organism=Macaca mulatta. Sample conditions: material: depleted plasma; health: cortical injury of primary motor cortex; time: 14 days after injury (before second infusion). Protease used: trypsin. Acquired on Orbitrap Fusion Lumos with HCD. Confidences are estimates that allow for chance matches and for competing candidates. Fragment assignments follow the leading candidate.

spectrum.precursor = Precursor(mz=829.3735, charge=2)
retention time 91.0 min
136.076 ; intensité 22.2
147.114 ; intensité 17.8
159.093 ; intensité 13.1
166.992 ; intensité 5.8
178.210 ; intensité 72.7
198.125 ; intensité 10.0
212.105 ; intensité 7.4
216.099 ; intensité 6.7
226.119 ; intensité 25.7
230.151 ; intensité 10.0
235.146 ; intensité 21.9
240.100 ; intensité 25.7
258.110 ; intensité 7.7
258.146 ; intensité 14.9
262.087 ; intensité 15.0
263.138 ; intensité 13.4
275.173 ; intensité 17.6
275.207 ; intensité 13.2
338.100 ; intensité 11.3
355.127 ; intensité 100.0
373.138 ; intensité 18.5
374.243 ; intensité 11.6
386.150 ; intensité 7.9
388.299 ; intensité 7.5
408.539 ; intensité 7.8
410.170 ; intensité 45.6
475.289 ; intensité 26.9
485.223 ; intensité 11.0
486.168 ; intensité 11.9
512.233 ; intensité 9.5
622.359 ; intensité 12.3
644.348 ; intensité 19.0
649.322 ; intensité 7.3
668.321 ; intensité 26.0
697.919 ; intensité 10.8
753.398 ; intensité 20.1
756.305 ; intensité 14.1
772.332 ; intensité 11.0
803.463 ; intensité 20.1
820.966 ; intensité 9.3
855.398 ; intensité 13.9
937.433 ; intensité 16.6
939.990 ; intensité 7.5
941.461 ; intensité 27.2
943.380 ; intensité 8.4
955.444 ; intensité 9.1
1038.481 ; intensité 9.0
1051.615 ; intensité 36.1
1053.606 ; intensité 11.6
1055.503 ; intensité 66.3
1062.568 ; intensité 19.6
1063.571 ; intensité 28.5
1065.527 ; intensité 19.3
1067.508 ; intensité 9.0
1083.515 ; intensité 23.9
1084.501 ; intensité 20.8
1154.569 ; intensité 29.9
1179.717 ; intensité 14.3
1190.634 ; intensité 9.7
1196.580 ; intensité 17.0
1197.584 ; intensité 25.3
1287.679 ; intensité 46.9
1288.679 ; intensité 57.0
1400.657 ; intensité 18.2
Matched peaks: 147.114 -> y1; 275.173 -> y2; 374.243 -> y3; 475.289 -> y4; 622.359 -> y5; 753.398 -> y6; 941.461 -> y8; 1055.503 -> y9; 1154.569 -> y10; 1400.657 -> y12; 258.110 -> b2; 373.138 -> b3; 258.146 -> y2-NH3; 1038.481 -> y9-NH3; 240.100 -> b2-H2O; 355.127 -> b3-H2O; 486.168 -> b4-H2O; 756.305 -> b7-H2O
Candidates:
1. EQDMVNGMMFTVQK (99%)
Theoretical neutral mass: 1656.7310 Da
Intensity explained: 35%
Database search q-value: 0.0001